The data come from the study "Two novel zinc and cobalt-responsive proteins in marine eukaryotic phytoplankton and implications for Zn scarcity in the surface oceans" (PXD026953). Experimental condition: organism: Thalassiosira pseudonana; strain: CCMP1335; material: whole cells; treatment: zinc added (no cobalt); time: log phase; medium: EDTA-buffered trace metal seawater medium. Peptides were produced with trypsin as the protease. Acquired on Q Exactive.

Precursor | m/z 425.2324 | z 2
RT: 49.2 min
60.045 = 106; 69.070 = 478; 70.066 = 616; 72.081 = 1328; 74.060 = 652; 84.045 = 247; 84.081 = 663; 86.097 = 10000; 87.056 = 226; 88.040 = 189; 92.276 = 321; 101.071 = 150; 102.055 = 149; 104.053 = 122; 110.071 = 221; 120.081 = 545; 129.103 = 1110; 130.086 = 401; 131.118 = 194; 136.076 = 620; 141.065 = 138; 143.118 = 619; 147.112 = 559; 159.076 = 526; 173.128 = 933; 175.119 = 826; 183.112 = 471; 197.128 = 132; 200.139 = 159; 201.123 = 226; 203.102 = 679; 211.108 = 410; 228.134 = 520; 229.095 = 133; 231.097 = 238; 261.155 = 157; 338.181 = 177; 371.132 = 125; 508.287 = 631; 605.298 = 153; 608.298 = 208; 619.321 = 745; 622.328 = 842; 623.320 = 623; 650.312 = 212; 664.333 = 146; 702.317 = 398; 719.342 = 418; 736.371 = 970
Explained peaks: 175.119 is y1 +R; 338.181 is y2 +Y; 508.287 is y4 +GL; 622.328 is y5 +N; 736.371 is y6 +N; 228.134 is b2 +IN; 605.298 is y5-NH3; 719.342 is y6-NH3; 211.108 is b2-NH3; 200.139 is a2; 229.095 is int(NN); 86.097 is Imm-L/I; 87.056 is Imm-N; 136.076 is Imm-Y
Interpretation: INNGLYR
Est. probability: 0.98
Explained intensity: 52%
Cleavages seen: 5 of 6
Neutral mass: 848.450 Da